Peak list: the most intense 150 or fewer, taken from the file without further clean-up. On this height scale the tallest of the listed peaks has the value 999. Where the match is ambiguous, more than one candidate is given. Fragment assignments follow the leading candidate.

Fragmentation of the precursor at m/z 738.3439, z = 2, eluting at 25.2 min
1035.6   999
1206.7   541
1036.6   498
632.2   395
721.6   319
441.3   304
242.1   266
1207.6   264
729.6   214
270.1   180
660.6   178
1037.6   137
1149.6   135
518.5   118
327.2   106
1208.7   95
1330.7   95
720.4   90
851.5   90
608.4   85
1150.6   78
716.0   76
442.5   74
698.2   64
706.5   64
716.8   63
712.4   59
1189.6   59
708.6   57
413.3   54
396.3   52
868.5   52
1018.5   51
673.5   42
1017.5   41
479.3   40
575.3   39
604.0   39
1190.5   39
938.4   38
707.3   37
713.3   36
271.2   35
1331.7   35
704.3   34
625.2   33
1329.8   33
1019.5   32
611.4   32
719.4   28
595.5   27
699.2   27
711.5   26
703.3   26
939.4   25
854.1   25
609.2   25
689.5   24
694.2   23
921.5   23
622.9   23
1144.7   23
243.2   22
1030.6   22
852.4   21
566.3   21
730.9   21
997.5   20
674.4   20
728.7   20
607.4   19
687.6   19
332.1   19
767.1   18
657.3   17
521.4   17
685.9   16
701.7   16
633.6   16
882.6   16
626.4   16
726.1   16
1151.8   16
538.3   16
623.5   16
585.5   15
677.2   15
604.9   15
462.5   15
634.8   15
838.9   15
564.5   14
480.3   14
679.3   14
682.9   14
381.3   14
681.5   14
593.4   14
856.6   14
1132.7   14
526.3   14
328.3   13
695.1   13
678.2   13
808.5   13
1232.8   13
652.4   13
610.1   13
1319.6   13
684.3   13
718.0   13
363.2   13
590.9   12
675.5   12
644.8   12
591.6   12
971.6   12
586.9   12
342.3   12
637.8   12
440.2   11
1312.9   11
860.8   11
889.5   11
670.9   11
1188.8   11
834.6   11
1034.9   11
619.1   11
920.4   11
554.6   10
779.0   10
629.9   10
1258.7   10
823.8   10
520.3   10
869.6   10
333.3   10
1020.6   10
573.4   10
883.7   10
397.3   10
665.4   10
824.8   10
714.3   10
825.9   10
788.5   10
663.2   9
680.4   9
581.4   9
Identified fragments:
242.1,a2
270.1,b2
327.2,b3
413.3,a4
441.3,b4
442.5,b4 13C
479.3,y4
480.3,y4 13C
518.5,y9 2+
575.3,y10 2+
604.0,y11 2+
608.4,y5
609.2,y5 13C
660.6,y12 2+
719.4,y6-H2O
720.4,y6-NH3
721.6,b7-H2O
729.6,parent-H2O 2+
851.5,y7
852.4,y7 13C
868.5,b8
869.6,b8 13C
921.5,y8-NH3
938.4,y8
939.4,y8 13C
997.5,b9
1017.5,y9-H2O
1018.5,y9-NH3
1019.5,y9-NH3 13C
1035.6,y9
1036.6,y9 13C
1144.7,b10
1149.6,y10
1150.6,y10 13C
1189.6,y11-NH3
1190.5,y11-NH3 13C
1206.7,y11
1207.6,y11 13C
1329.8,b12
Possible identities:
#1 (cam)-VLGNPSNEEM(ox)NAK (very likely)
PTMs: carbamidomethylation on the N-terminus and oxidation on M10
Formula: C59H98N18O24S
Error: +0.7 ppm
Bonds covered: 10 of 12
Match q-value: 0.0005
Taxon: Mus musculus

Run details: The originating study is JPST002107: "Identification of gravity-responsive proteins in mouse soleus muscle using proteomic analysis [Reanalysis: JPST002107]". The origin of the sample is Mus musculus. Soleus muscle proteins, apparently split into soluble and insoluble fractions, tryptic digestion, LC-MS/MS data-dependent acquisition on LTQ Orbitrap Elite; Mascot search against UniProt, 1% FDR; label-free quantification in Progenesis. Proteins were subjected to digestion with trypsin. Instrument and fragmentation method: LTQ Orbitrap Elite, CID. Fragments were measured at unit resolution, so match them within 0.5 m/z.